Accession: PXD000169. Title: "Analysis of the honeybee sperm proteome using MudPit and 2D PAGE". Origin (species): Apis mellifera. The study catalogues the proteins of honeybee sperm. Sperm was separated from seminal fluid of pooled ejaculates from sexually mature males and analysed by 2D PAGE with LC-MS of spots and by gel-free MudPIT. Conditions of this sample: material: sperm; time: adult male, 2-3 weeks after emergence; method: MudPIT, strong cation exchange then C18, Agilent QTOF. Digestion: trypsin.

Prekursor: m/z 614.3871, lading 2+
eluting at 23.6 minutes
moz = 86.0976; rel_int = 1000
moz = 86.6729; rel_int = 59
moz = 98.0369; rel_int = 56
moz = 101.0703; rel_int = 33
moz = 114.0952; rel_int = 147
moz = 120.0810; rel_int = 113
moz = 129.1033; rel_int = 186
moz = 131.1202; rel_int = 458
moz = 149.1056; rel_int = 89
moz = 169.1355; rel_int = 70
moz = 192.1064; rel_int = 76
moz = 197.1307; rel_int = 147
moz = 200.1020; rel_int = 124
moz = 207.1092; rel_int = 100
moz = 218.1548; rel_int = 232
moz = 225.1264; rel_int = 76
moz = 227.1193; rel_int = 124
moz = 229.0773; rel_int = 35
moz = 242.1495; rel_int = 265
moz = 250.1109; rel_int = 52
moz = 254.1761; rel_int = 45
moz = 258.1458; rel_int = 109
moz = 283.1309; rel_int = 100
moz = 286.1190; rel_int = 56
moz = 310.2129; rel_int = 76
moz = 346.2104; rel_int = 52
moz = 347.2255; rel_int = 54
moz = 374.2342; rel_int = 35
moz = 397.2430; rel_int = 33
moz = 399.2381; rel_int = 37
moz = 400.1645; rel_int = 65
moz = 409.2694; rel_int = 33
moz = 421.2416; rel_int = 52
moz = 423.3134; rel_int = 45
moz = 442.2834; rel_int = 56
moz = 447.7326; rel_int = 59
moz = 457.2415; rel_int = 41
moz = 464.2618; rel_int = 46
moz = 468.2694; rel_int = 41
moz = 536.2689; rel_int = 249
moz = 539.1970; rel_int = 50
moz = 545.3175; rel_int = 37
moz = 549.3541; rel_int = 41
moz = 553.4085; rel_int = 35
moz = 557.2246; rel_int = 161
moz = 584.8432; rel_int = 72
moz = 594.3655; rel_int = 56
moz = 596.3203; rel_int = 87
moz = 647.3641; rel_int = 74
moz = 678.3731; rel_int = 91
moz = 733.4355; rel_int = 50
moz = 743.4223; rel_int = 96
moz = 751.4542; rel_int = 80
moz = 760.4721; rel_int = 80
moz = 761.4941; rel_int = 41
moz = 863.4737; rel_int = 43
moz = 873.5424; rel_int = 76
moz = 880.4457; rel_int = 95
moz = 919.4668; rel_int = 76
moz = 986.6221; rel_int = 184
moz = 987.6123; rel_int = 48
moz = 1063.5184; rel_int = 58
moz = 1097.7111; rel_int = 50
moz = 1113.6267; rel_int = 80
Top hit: IQLLLSTIGAAK, 99%
Mods: none
Formula: C56H102N14O16
Calculated mass: 1226.7598 Da
Mass error: -0.1 ppm
Bond coverage: 6 of 11
Neutral mass: 1226.760 Da
Peptide ends: one end was not made by the enzyme
Interpreted peaks:
imm(L/I) 86.10
b(2) 242.15
y(2) 218.15
y(1)-H2O 129.10
y(10) 986.62
internal GAA 200.10
y(8)-NH3 743.42
b(7)-H2O 751.45
y(8) 760.47
b(2)-NH3 225.13
y(9) 873.54
y(7) 647.36
y(4) 346.21
y(10) M+1 987.61
imm(Q) 101.07